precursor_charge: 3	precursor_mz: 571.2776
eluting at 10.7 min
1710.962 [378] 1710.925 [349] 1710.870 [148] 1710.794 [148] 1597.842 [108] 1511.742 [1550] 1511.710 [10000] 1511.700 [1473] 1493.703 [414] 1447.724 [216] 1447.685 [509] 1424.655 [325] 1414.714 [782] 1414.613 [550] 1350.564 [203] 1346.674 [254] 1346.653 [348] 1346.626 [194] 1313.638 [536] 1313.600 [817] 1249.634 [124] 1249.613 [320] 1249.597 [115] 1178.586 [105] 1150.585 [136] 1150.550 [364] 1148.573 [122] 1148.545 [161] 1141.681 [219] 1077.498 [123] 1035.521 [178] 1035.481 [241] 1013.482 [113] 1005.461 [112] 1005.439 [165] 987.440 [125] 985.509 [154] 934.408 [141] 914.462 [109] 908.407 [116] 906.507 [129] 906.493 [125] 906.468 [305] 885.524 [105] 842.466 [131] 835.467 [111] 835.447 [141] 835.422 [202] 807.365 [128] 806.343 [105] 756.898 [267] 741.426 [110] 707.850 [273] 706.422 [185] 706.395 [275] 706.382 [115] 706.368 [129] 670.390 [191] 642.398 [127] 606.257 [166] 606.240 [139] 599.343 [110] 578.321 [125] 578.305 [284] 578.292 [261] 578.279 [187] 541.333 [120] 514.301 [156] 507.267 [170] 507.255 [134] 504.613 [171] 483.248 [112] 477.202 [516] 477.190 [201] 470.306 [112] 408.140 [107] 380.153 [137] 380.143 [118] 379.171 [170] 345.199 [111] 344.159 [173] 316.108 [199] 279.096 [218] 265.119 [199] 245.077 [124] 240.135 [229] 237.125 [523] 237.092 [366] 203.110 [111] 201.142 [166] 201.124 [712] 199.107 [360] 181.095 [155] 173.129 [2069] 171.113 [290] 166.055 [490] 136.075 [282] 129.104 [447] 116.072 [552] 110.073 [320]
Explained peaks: y1 +M(ox) = 166.055, y2 +A = 237.092, y4 +AA = 379.171, y5 +K = 507.255, y6 +A = 578.292, y7 +K = 706.395, y8 +E = 835.422, y9 +A = 906.468, y10 +E = 1035.521, y11 +D = 1150.550, y12 +Y = 1313.600, y13 +T = 1414.613, y13++ = 707.850, y14 +P = 1511.700, b2 +SL = 201.124, b7 = 806.343, y6-CH4SO = 514.301, y7-CH4SO = 642.398, y7-NH3++ = 345.199, y9-CH4SO = 842.466, y12-CH4SO = 1249.613, y14-CH4SO = 1447.724, y14-H2O = 1493.703, a2 = 173.129, internal-TYD = 380.143, internal-YDE = 408.140, internal-PTYD = 477.202, internal-PTYDE = 606.240, immonium Y = 136.075
Interpretation: SLPTYDEAEKAKAAAM(ox)
Match probability: 99%
Next best: -
Modifications: oxidation on M16
Chemical formula: C73H118N18O27S
Error: -1.4 ppm
Source protein: NEDD4 family-interacting protein 2 (NDFIP2, Q9NV92)
Protein positions: 182-197

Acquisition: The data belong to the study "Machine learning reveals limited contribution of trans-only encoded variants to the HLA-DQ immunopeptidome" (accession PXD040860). The sample derives from Homo sapiens. Experimental condition: run type: fraction series; strain: IHW09072; material: HLA-homozygous B lymphoblastoid cells; medium: RPMI with 15% fetal bovine serum and sodium pyruvate; extract: HLA-DQ-bound peptides (SPVL3 antibody affinity eluate); fraction: RP-HPLC fraction 19. Sample preparation did not include digestion with a protease. The mass spectrometer used for acquisition was TripleTOF 5600.